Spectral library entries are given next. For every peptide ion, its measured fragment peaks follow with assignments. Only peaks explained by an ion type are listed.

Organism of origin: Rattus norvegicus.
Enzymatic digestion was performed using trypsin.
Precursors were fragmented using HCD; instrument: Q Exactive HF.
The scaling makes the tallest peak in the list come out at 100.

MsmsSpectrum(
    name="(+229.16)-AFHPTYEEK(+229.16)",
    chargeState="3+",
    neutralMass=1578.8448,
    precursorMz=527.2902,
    mz=[110.072, 136.076, 171.113, 181.097, 199.108, 230.171, 237.124, 247.108, 265.118, 273.213, 275.101, 293.113, 293.170, 301.208, 376.276, 383.216, 392.224, 420.284, 448.276, 487.311, 489.258, 491.214, 498.267, 505.319, 521.283, 557.340, 557.788, 585.335, 616.348, 634.360, 797.424, 880.456, 898.472, 995.525],
    h=[35, 13, 22, 16, 22, 18, 6, 4, 4, 3, 3, 4, 17, 20, 34, 23, 11, 13, 80, 4, 3, 3, 15, 44, 7, 41, 2, 100, 9, 46, 62, 6, 28, 10],
    ann=["imm H", "imm Y", "internal-PT-CO", "internal-PT-H2O", "internal-PT", "tag ion", "internal-TY-CO", "internal-TY-H2O", "internal-TY", "a1", "internal-YE-H2O", "internal-YE", "b3^2", "b1", "y1", "b5-H2O^2", "b5^2", "a2", "b2", "y2-H2O", "y6-H2O^2", "internal-PTYE", "y6^2", "y2", "precursor-H2O^3", "a3", "y7-H2O^2", "b3", "y3-H2O", "y3", "y4", "y5-H2O", "y5", "y6"]
)
Reliability: 99%

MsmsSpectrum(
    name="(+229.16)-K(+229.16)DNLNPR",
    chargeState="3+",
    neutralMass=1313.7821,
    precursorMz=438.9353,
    mz=[112.088, 158.092, 175.119, 230.171, 255.145, 272.171, 351.732, 408.754, 432.930, 465.296, 499.301, 513.808, 522.319, 613.344],
    h=[26, 26, 100, 94, 37, 19, 54, 24, 9, 15, 7, 6, 48, 39],
    ann=["imm R-NH3", "y1-NH3", "y1", "tag ion", "y2-NH3", "y2", "b2^2", "b3^2", "precursor-H2O^3", "b4^2", "y4", "b5-NH3^2", "b5^2", "y5"]
)
Reliability: 95%